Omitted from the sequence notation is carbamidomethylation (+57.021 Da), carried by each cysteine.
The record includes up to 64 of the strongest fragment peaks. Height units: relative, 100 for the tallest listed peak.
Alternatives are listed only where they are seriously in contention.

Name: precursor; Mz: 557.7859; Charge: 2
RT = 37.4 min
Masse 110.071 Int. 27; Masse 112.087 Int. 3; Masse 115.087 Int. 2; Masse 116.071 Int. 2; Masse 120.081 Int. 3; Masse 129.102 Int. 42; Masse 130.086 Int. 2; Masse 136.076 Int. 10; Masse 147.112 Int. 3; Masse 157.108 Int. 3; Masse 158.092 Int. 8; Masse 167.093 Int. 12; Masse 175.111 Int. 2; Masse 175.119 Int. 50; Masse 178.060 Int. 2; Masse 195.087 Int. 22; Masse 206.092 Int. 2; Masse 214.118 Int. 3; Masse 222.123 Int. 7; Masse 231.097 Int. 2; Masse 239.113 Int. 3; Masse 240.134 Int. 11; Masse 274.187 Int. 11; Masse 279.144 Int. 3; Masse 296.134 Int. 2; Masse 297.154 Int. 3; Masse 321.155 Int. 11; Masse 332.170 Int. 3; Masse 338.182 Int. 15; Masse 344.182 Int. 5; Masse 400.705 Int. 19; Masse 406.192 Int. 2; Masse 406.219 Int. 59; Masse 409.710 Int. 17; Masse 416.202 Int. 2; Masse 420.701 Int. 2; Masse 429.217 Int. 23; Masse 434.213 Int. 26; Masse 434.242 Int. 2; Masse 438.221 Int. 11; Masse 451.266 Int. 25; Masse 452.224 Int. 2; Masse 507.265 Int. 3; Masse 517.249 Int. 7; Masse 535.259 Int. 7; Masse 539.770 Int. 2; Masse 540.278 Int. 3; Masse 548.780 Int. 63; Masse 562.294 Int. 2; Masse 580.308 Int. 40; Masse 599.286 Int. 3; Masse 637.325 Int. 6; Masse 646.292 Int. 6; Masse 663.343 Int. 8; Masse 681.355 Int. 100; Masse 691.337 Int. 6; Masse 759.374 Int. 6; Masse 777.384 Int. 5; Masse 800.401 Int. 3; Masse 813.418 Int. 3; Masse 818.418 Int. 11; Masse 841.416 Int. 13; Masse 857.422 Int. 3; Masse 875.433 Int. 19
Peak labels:
mz,ion
110.071,H immonium
112.087,R-NH3 immonium
136.076,Y immonium
157.108,y1-H2O+
158.092,y1-NH3+
167.093,GH-CO internal
175.119,y1+
195.087,GH internal
222.123,b2-H2O+
231.097,TE internal
239.113,HT internal
240.134,b2+
279.144,b3-H2O+
296.134,GHT internal
297.154,b3+
321.155,y2-NH3+
338.182,y2+
344.182,TEL internal
400.705,y6-H2O++
406.219,a4+
409.710,y6++
416.202,b4-H2O+
429.217,y7-H2O++
434.213,b4+
434.242,y3-NH3+
438.221,y7++
451.266,y3+
507.265,a5+
517.249,b5-H2O+
535.259,b5+
548.780,precursor-H2O++
562.294,y4-H2O+
580.308,y4+
646.292,b6-H2O+
663.343,y5-H2O+
681.355,y5+
759.374,b7-H2O+
777.384,b7+
800.401,y6-H2O+
818.418,y6+
857.422,y7-H2O+
875.433,y7+
Peptide call: [Gln->pyro-Glu]-QKGHTELYR
Estimated confidence: about even
Next best: [Gln->pyro-Glu]-QKGHTEIYR - about even
Precursor neutral mass: 1113.557 Da

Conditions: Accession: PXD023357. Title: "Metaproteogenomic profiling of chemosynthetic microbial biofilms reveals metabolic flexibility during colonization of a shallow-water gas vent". Cleavage enzyme: trypsin.